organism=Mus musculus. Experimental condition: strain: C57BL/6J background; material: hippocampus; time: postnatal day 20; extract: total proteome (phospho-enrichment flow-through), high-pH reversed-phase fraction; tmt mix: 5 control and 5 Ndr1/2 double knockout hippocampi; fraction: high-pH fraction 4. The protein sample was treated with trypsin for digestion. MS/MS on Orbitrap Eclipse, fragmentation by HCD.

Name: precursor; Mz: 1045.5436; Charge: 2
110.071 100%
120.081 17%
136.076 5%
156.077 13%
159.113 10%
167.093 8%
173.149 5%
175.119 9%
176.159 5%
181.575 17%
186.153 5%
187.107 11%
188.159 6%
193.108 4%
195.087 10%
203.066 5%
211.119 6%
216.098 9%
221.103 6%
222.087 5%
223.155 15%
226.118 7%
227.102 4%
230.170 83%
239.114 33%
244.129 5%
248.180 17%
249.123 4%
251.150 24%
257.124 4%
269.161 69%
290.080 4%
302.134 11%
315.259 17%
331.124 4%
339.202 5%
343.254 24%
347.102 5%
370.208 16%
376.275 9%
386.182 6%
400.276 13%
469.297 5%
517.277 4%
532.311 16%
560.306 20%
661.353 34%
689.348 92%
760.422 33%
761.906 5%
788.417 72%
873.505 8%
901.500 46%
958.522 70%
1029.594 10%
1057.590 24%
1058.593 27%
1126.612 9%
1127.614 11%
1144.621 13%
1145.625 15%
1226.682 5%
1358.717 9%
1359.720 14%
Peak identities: 269.161: y2, 370.208: y3, 517.277: y4, 343.254: b1, 400.276: b2, 560.306: b3, 689.348: b4, 788.417: b5, 901.500: b6, 958.522: b7, 1057.590: b8, 1144.621: b9, 1358.717: b11, 251.150: y2-H2O, 1126.612: b9-H2O, 315.259: a1, 532.311: a3, 661.353: a4, 760.422: a5, 873.505: a6, 1029.594: a8, 159.113: VS-CO internal, 187.107: VS internal, 203.066: DS internal, 211.119: TH-CO internal, 216.098: SQ internal, 221.103: TH-H2O internal, 226.118: GVS-H2O internal, 239.114: TH internal, 244.129: GVS internal, 249.123: FT internal, 290.080: C[+57.0215]E internal, 302.134: SVD internal, 331.124: DSQ internal, 347.102: GC[+57.0215]E internal, 386.182: FTH internal, 110.071: immonium H, 120.081: immonium F, 230.170: whole tag, 1058.593: b8 isotope, 1127.614: b9-H2O isotope, 1145.625: b9 isotope, 1359.720: b11 isotope
Rank 1: [+229.1629]-LGC[+57.0215]EVLGVSVDSQFTHL
Confidence: 99%
Molecular formula: C89[13C]4H149N22[15N]O29S; Monoisotopic mass: 2089.0717 Da; Share of listed intensity explained: 86%; Backbone bonds with an ion: 13 of 16; Peptide ends: one end was not made by the enzyme